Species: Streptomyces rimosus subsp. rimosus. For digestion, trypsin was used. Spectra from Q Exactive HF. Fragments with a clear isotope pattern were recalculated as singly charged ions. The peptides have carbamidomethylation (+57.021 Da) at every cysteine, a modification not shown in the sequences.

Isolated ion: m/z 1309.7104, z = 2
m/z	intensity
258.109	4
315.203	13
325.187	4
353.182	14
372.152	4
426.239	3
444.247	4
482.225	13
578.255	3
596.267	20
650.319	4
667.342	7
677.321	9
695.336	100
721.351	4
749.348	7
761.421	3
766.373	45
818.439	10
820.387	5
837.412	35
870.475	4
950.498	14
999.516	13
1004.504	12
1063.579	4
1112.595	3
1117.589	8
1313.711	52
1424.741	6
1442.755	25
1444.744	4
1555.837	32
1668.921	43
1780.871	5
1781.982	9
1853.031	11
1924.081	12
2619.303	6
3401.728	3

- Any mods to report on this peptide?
  Affirmative: cyclisation to pyroglutamate on the N-terminus.

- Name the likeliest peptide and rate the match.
  1) [Gln->pyro-Glu]-QIGAENVAAIIIEPVLGEGGFIEPAK (0.99)

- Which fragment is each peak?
  internal GAE at 258.109 | y3 at 315.203 | a4 at 325.187 | b4 at 353.182 | internal GAEN at 372.152 | y4-H2O at 426.239 | y4 at 444.247 | b5 at 482.225 | b6-H2O at 578.255 | b6 at 596.267 | a7 at 667.342 | b7-H2O at 677.321 | b7 at 695.336 | b8-NH3 at 749.348 | y7 at 761.421 | b8 at 766.373 | y8 at 818.439 | b9-NH3 at 820.387 | b9 at 837.412 | b10 at 950.498 | y10 at 1004.504 | b11 at 1063.579 | y11 at 1117.589 | y13 at 1313.711 | y14-H2O at 1424.741 | y14 at 1442.755 | y15 at 1555.837 | y16 at 1668.921 | y18 at 1853.031 | y19 at 1924.081

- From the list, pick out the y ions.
  y3, y4, y7, y8, y10, y11, y13, y14, y15, y16, y18 and y19.

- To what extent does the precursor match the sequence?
  Referenced to the computed m/z of 1309.7074, the error is +2.3 ppm.

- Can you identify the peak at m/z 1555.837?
  The signal at m/z 1555.837 is annotated y15: the last 15 residues (IEPVLGEGGFIEPAK), charge 1+.

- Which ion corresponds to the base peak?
  m/z 695.336 represents b7, namely the first 7 residues (QIGAENV), charge 1+.